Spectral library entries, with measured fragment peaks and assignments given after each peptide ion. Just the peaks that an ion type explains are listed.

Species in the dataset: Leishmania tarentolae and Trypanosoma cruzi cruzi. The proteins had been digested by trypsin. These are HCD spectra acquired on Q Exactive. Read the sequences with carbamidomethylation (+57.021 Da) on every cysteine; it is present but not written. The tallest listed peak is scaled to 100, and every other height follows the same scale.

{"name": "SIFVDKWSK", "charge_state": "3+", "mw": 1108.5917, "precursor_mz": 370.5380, "mz_values": [84.081, 86.097, 120.081, 129.102, 130.086, 147.113, 159.092, 173.128, 201.123, 216.134, 219.149, 234.145, 244.129, 247.144, 362.171, 381.711, 402.212, 420.224, 430.208, 455.244, 517.239, 529.276, 548.318, 645.336, 663.345, 762.414], "intensity_values": [10, 31, 80, 11, 4, 6, 2, 100, 7, 1, 36, 5, 6, 5, 2, 1, 2, 9, 4, 4, 2, 3, 6, 3, 20, 8], "ion": ["K-NH3 immonium", "L/I immonium", "F immonium", "y1-H2O", "y1-NH3", "y1", "W immonium", "a2", "b2", "y2-H2O", "FV-CO internal", "y2", "DK internal", "FV internal", "FVD internal", "y6++", "y3-H2O", "y3", "DKW internal", "y7++", "DKWS internal", "VDKW internal", "y4", "y5-H2O", "y5", "y6"]}
Est. probability: 0.99

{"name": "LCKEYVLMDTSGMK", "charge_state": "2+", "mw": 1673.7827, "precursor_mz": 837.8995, "mz_values": [129.103, 130.087, 136.075, 147.113, 189.087, 240.135, 246.127, 258.145, 274.122, 289.133, 335.174, 402.218, 418.177, 422.207, 513.251, 523.255, 531.261, 638.281, 694.326, 769.327, 882.409, 981.481, 1144.541, 1273.585, 1401.672], "intensity_values": [100, 14, 8, 16, 8, 8, 23, 9, 50, 30, 15, 10, 12, 9, 10, 25, 29, 20, 11, 38, 54, 39, 60, 39, 21], "ion": ["y1-H2O", "y1-NH3", "Y immonium", "y1", "TS internal", "KE-H2O internal", "a2", "KE internal", "b2", "CK internal", "y3", "b3", "CKE internal", "y4", "b4-H2O", "y5", "b4", "y6", "b5", "y7", "y8", "y9", "y10", "y11", "y12"]}
Est. probability: 0.99

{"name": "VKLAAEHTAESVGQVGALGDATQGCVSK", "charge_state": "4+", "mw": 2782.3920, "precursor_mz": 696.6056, "mz_values": [228.136, 228.171, 234.145, 285.157, 286.139, 333.215, 357.176, 493.245, 550.266, 560.292, 569.300, 609.830, 618.830, 647.345, 661.301, 678.324, 702.365, 711.374, 760.911, 779.373, 780.909, 789.420, 824.933, 850.404, 965.437, 1022.458, 1050.558, 1135.545, 1236.658, 1245.601, 1263.589, 1293.667, 1421.731], "intensity_values": [8, 15, 29, 10, 13, 10, 6, 12, 46, 6, 11, 10, 15, 14, 12, 25, 7, 42, 10, 40, 6, 23, 20, 26, 27, 100, 8, 19, 7, 6, 8, 9, 6], "ion": ["QV internal", "b2", "y2", "VGQ internal", "LGD internal", "y3", "ALGD internal", "y4", "y5", "b11-H2O++", "b11++", "b12-H2O++", "b12++", "b13++", "y6-NH3", "y6", "b14-H2O++", "b14++", "b15++", "y7", "b16-NH3++", "b16++", "b17++", "y8", "y9", "y10", "b10", "y11", "b12", "y13-H2O", "y13", "b13", "b14"]}
Est. probability: 0.99

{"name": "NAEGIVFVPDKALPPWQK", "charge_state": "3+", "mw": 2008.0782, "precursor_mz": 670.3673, "mz_values": [143.118, 147.113, 158.092, 169.061, 171.113, 186.087, 187.071, 219.149, 247.144, 258.145, 270.181, 275.172, 298.102, 300.156, 315.130, 341.182, 355.125, 372.152, 417.250, 525.302, 558.304, 590.329, 655.357, 768.436, 839.475, 847.983, 967.567, 1179.652, 1278.727, 1425.793], "intensity_values": [8, 6, 86, 19, 6, 61, 9, 18, 32, 8, 23, 8, 11, 12, 25, 12, 7, 10, 12, 15, 11, 11, 100, 10, 7, 7, 6, 66, 8, 8], "ion": ["GI-CO internal", "y1", "a2", "b2-NH3", "GI internal", "b2", "EG internal", "VF-CO internal", "VF internal", "y2-NH3", "GIV internal", "y2", "b3-NH3", "EGI internal", "b3", "PDK internal", "b4-NH3", "b4", "GIVF internal", "PDKAL internal", "y4", "y10++", "y5", "y6", "y7", "y15++", "y8", "y10", "y11", "y12"]}
Est. probability: 0.99

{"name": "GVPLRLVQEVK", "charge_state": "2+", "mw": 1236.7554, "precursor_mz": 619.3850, "mz_values": [86.097, 101.071, 102.055, 112.087, 129.102, 130.086, 147.113, 157.097, 246.181, 541.341, 735.488, 863.541, 964.591, 992.590, 1063.657, 1064.645, 1081.672, 1091.648], "intensity_values": [14, 10, 7, 4, 100, 21, 45, 10, 25, 17, 6, 7, 6, 34, 5, 5, 14, 11], "ion": ["L/I immonium", "Q immonium", "E immonium", "R-NH3 immonium", "a2", "y1-NH3", "y1", "b2", "y2", "y9++", "b7", "b8", "a9", "b9", "y9-H2O", "y9-NH3", "y9", "b10"]}
Est. probability: 0.99